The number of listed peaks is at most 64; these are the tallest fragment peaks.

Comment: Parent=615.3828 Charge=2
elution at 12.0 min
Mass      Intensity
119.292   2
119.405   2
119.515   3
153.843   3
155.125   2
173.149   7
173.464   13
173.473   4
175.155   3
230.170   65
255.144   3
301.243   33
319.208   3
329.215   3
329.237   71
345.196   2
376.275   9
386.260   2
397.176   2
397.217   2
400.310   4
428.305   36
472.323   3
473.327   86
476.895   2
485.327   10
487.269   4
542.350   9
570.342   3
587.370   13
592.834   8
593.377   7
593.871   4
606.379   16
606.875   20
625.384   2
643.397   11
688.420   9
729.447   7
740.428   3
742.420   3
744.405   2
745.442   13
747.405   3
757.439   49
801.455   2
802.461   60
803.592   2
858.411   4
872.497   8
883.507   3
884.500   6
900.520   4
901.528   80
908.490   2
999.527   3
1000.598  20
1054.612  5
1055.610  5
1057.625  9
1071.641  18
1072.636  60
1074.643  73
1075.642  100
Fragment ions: 376.275 = y1; 473.327 = y2; 587.370 = y3; 688.420 = y4; 745.442 = y5; 802.461 = y6; 901.528 = y7; 329.237 = b1; 428.305 = b2; 485.327 = b3; 542.350 = b4; 643.397 = b5; 757.439 = b6; 570.342 = y3-NH3; 884.500 = y7-NH3; 625.384 = b5-H2O; 301.243 = a1; 400.310 = a2; 729.447 = a6; 606.379 = precursor-H2O(2+); 606.875 = precursor-NH3(2+); 230.170 = cleaved tag
Leading candidate: (tmt)-VVGGTNPK(tmt) (99%)
Monoisotopic mass: 1228.7545 Da
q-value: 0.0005
Organism: Chaetomium thermophilum

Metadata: The specimen is from Thermochaetoides thermophila. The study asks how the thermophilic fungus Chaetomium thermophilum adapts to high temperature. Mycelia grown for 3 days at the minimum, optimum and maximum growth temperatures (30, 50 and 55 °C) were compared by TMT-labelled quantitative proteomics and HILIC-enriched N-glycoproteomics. Sample conditions: strain: CGMCC 3.17990; material: mycelium; medium: CCM medium; time: 3 days growth; temperature: 30, 50 and 55 °C mixed in one TMT set; fraction: 16. Digested with trypsin. Fragmentation by HCD; spectra measured on Q Exactive Plus.